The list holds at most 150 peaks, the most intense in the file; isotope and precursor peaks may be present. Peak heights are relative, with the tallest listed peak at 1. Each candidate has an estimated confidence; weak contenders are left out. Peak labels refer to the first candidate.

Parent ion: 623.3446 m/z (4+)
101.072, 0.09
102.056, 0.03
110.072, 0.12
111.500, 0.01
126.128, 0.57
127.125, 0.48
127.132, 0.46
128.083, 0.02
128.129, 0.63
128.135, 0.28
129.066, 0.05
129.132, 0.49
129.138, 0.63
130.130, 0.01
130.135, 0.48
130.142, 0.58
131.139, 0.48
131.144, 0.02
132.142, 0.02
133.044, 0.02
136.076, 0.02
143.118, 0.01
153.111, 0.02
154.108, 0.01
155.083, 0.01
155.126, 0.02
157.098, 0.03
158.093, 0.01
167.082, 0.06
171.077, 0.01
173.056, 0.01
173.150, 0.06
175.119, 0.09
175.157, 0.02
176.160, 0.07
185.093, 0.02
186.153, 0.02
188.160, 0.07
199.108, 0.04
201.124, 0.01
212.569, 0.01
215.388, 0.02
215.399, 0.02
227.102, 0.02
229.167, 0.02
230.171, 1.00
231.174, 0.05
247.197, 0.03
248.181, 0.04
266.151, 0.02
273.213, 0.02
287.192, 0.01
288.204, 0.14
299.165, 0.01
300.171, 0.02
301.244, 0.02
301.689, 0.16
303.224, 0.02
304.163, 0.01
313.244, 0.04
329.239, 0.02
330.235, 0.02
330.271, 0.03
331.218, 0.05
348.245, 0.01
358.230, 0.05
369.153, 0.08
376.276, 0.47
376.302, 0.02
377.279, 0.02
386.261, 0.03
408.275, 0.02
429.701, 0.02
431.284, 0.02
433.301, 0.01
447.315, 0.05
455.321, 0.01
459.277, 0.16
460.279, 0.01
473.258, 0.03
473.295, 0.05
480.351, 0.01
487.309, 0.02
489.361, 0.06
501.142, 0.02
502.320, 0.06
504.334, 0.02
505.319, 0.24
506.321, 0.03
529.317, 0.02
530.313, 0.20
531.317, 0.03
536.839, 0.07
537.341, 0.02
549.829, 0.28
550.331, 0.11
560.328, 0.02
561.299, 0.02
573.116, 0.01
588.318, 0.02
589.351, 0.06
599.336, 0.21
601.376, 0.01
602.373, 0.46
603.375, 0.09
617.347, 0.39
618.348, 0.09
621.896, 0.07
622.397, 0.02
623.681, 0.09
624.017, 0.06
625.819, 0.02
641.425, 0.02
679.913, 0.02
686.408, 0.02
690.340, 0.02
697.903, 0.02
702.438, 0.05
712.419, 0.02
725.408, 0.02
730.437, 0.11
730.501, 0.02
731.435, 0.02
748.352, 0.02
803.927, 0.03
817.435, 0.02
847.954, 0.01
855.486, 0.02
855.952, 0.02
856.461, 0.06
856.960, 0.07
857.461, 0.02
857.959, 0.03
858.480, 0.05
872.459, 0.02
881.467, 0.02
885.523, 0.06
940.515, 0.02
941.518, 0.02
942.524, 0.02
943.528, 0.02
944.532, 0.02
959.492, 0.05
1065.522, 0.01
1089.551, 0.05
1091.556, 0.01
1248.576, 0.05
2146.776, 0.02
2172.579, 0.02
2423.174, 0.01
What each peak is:
376.276	y1 +K[+229.1629]
505.319	y2 +E
602.373	y3 +P
301.689	y3^2+
885.523	y6 +PSV
331.218	b1 +[+229.1629]-T
459.277	b2 +Q
530.313	b3 +A
617.347	b4 +S
730.437	b5 +I
1248.576	b9
487.309	y2-H2O
872.459	y11-NH3^2+
599.336	b4-H2O
712.419	b5-H2O
303.224	a1
431.284	a2
502.320	a3
589.351	a4
702.438	a5
157.098	internal PS-CO
167.082	internal PS-H2O
185.093	internal PS
199.108	internal PE-CO
201.124	internal SI
227.102	internal PE
455.321	internal K[+229.1629]P
473.295	internal DK[+229.1629]
588.318	internal DDK[+229.1629]
748.352	internal C[+57.0215]DDK[+229.1629]
101.072	imm. Q
102.056	imm. E
133.044	imm. C(cam)
230.171	cleaved tag
126.128	tag reporter
127.125	tag reporter
127.132	tag reporter
128.129	tag reporter
128.135	tag reporter
129.132	tag reporter
129.138	tag reporter
130.130	tag reporter
130.135	tag reporter
130.142	tag reporter
131.139	tag reporter
131.144	tag reporter
132.142	tag reporter isotope
231.174	cleaved tag isotope
377.279	y1 isotope
460.279	b2 isotope
506.321	y2 isotope
531.317	b3 isotope
603.375	y3 isotope
618.348	b4 isotope
731.435	b5 isotope
Peptide: [+229.1629]-TQASIQC[+57.0215]DDK[+229.1629]PSVPEK[+229.1629]
Posterior probability: 99%
Formula: C98[13C]12H183N24[15N]3O35S
Calculated monoisotopic mass: 2489.3404 Da
Error: +3.6 ppm
Bond coverage: 10 of 15
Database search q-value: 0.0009
Protein match: Xin actin-binding repeat-containing protein 2 (Xirp2, Q4U4S6)
Organism: Mus musculus

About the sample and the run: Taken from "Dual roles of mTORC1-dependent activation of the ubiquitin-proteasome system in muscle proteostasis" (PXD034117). Organism(s): Mus musculus. Sample conditions: material: skeletal muscle. Digest: trypsin. MS instrument: Q Exactive HF.